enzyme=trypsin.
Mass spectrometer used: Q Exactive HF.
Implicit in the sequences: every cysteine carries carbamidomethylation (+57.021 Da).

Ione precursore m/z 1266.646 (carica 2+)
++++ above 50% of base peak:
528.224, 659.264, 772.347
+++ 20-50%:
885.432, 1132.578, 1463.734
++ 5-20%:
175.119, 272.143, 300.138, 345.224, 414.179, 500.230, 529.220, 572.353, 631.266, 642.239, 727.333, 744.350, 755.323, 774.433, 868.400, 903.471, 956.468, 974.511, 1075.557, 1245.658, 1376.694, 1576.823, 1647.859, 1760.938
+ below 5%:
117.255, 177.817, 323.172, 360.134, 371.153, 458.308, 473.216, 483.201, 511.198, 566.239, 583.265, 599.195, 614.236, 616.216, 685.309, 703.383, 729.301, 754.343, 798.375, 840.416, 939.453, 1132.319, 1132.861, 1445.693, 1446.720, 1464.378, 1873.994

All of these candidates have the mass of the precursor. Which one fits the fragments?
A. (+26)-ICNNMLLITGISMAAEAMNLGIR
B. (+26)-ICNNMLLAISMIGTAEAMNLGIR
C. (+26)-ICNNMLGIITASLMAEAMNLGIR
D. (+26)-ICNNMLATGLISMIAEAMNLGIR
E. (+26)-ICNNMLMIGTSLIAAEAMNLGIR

Option B.

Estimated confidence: probable, 85%
Peak annotations:
mz,ion
175.119,y1 +R
345.224,y3 +GI
458.308,y4 +L
572.353,y5 +N
703.383,y6 +M
774.433,y7 +A
903.471,y8 +E
974.511,y9 +A
1075.557,y10 +T
1132.578,y11 +G
1245.658,y12 +I
1376.694,y13 +M
1463.734,y14 +S
1576.823,y15 +I
1647.859,y16 +A
1760.938,y17 +L
300.138,b2 +(+26)-IC
414.179,b3 +N
528.224,b4 +N
659.264,b5 +M
772.347,b6 +L
885.432,b7 +L
956.468,b8 +A
1446.720,y14-NH3
511.198,b4-NH3
642.239,b5-NH3
754.343,b6-H2O
755.323,b6-NH3
868.400,b7-NH3
939.453,b8-NH3
272.143,a2
500.230,a4
631.266,a5
744.350,a6
360.134,int NNM
473.216,int NNML